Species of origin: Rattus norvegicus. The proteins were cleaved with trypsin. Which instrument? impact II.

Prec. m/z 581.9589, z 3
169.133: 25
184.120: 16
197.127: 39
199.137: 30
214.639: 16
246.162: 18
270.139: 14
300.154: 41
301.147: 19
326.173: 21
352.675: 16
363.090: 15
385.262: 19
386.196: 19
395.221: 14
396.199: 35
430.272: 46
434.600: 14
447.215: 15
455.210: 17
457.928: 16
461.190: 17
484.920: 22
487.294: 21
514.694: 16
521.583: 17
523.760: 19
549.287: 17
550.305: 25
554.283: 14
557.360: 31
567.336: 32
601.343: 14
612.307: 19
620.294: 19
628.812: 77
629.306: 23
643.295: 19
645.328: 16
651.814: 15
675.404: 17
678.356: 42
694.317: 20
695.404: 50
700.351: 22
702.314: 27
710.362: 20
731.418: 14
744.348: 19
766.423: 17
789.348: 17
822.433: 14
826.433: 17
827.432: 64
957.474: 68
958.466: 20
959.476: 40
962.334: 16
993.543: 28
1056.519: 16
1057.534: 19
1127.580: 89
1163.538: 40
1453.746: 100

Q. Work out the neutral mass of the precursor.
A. Result 1742.855 Da; calc: (m/z − 1.00728) × 3.

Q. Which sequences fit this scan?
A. GSFPVEAVMMQHAIAR (high, 99%)

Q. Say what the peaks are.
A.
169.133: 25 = ?
184.120: 16 = ?
197.127: 39 = ?
199.137: 30 = ?
214.639: 16 = ?
246.162: 18 = ?
270.139: 14 = ?
300.154: 41 = internal VEA
301.147: 19 = ?
326.173: 21 = internal PVE
352.675: 16 = ?
363.090: 15 = ?
385.262: 19 = ?
386.196: 19 = ?
395.221: 14 = ?
396.199: 35 = ?
430.272: 46 = y4
434.600: 14 = ?
447.215: 15 = ?
455.210: 17 = ?
457.928: 16 = ?
461.190: 17 = ?
484.920: 22 = y13+++
487.294: 21 = ?
514.694: 16 = ?
521.583: 17 = ?
523.760: 19 = ?
549.287: 17 = ?
550.305: 25 = y5-NH3
554.283: 14 = ?
557.360: 31 = ?
567.336: 32 = y5
601.343: 14 = ?
612.307: 19 = ?
620.294: 19 = y11-NH3++
628.812: 77 = y11++
629.306: 23 = ?
643.295: 19 = ?
645.328: 16 = ?
651.814: 15 = ?
675.404: 17 = ?
678.356: 42 = y12++
694.317: 20 = ?
695.404: 50 = y6
700.351: 22 = ?
702.314: 27 = ?
710.362: 20 = ?
731.418: 14 = ?
744.348: 19 = ?
766.423: 17 = ?
789.348: 17 = ?
822.433: 14 = ?
826.433: 17 = y7
827.432: 64 = ?
957.474: 68 = y8
958.466: 20 = ?
959.476: 40 = ?
962.334: 16 = ?
993.543: 28 = ?
1056.519: 16 = ?
1057.534: 19 = ?
1127.580: 89 = y10
1163.538: 40 = ?
1453.746: 100 = ?